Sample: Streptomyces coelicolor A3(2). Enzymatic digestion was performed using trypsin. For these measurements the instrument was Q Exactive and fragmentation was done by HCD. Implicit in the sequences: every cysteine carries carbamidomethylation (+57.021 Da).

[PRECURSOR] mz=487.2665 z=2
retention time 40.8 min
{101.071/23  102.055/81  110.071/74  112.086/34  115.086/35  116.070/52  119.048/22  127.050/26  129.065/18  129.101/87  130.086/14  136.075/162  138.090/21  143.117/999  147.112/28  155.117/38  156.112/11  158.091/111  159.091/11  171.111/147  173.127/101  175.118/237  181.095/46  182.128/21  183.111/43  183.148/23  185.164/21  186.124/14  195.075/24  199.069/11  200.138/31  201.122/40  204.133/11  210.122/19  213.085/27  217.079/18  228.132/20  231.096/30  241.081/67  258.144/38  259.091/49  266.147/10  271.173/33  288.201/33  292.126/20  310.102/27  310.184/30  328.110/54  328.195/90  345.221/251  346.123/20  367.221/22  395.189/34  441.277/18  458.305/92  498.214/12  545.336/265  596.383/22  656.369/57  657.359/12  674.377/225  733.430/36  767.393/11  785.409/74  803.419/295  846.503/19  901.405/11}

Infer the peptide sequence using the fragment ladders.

The precursor has m/z 487.2665 and charge 2+, which gives a neutral mass of 972.518 Da.

From the C-terminus, the y series, with water plus one proton (19.018) as its origin:
y1 175.118: +156.100 = R
y2 288.201: +113.083 = L/I
y3 345.221: +57.020 = G
y4 458.305: +113.084 = L/I
y5 545.336: +87.031 = S
y6 674.377: +129.041 = E
y7 803.419: +129.042 = E
Gap between the last y ion and the whole peptide (MH+): 170.11 = maybe A + V, or G + L/I; order not shown

Together the steps give [gap 170.11]EESLGLR, with each open stretch written as its mass. L stands for leucine or isoleucine, which have the same mass.

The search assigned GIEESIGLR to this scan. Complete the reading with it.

Gap 170.11 -> GI (170.106)
The whole peptide comes to 972.524 Da, against 972.518 measured.

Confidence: 0.99
Fragment annotation:
143.117 → a2
803.419 → y7
545.336 → y5
345.221 → y3
175.118 → y1
674.377 → y6
171.111 → b2
158.091 → y1-NH3
173.127 → internal SI-CO
458.305 → y4
328.195 → y3-NH3
102.055 → imm E
785.409 → y7-H2O
241.081 → internal EE-H2O
656.369 → y6-H2O
328.110 → internal EES-H2O
259.091 → internal EE
183.111 → internal SI-H2O
201.122 → internal SI
258.144 → internal SIG
112.086 → imm R-NH3
288.201 → y2
271.173 → y2-NH3
231.096 → internal EE-CO
346.123 → internal EES
217.079 → internal ES
441.277 → y4-NH3
498.214 → b5-H2O
199.069 → internal ES-H2O